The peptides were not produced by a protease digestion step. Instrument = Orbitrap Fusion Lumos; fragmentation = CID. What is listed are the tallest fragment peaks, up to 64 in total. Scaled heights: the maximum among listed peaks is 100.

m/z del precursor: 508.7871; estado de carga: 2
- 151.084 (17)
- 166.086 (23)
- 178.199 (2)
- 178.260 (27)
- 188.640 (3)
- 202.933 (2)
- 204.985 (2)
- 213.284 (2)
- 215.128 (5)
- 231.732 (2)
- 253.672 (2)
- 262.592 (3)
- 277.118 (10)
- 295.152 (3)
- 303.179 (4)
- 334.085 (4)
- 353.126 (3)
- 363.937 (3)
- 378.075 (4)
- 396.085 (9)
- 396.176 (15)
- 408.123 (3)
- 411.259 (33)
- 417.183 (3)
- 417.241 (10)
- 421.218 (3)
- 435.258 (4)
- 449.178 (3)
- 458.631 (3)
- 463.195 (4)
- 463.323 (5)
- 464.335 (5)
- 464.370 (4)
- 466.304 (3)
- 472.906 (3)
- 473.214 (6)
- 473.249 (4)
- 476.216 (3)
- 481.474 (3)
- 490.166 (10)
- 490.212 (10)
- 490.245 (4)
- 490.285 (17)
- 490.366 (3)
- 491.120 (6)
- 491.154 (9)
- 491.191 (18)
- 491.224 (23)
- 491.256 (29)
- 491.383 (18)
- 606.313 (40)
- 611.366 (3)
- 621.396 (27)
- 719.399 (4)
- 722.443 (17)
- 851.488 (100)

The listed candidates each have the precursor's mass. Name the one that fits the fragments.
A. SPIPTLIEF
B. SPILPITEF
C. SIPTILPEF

Option B, SPILPITEF. Matched b and y fragment ions: 4 for A, 8 for B and 4 for C.

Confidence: 99%
Peaks accounted for: {"166.086": "y1+", "277.118": "y2-H2O+", "396.176": "y3+", "411.259": "b4+", "606.313": "y5+", "621.396": "b6+", "719.399": "y6+", "722.443": "b7+", "851.488": "b8+"}